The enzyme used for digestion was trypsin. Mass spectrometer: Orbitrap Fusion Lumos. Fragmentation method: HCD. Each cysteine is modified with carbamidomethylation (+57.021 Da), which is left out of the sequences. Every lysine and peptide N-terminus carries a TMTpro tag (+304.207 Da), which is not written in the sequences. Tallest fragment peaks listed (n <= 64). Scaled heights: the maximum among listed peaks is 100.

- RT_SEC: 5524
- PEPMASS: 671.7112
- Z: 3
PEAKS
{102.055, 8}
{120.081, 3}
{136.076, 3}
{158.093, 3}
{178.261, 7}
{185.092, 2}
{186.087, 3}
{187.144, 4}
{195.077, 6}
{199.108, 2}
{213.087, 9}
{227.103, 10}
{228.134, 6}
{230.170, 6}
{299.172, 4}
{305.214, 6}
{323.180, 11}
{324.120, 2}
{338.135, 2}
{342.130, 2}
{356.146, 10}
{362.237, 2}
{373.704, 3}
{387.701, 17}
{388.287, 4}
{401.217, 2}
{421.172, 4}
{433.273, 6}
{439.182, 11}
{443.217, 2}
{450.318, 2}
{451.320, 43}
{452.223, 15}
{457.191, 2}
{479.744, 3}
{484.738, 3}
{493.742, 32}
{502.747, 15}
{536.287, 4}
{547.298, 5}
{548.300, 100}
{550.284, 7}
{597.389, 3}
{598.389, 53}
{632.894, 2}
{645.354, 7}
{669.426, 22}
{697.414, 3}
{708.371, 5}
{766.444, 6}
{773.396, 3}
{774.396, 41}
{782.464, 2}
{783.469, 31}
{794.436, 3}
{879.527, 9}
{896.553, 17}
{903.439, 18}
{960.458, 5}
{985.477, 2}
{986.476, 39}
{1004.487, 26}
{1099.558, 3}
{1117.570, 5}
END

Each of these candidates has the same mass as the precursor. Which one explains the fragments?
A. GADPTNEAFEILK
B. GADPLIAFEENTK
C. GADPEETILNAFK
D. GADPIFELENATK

(C)
Ion matches (b and y): 5 for A, 6 for B, 13 for C and 5 for D.

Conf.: 99%
Peak labels: 451.320: y1, 598.389: y2, 669.426: y3, 783.469: y4, 896.553: y5, 362.237: b1, 433.273: b2, 548.300: b3, 645.354: b4, 774.396: b5, 903.439: b6, 1004.487: b7, 1117.570: b8, 766.444: y4-NH3, 879.527: y5-NH3, 986.476: b7-H2O, 1099.558: b8-H2O, 158.093: int(NA-CO), 185.092: int(DP-CO), 186.087: int(NA), 199.108: int(PE-CO), 213.087: int(DP), 227.103: int(PE), 228.134: int(LN), 299.172: int(LNA), 324.120: int(DPE-H2O), 338.135: int(PEE-H2O), 342.130: int(DPE), 356.146: int(PEE), 457.191: int(PEET), 102.055: E immonium, 120.081: F immonium, 305.214: whole tag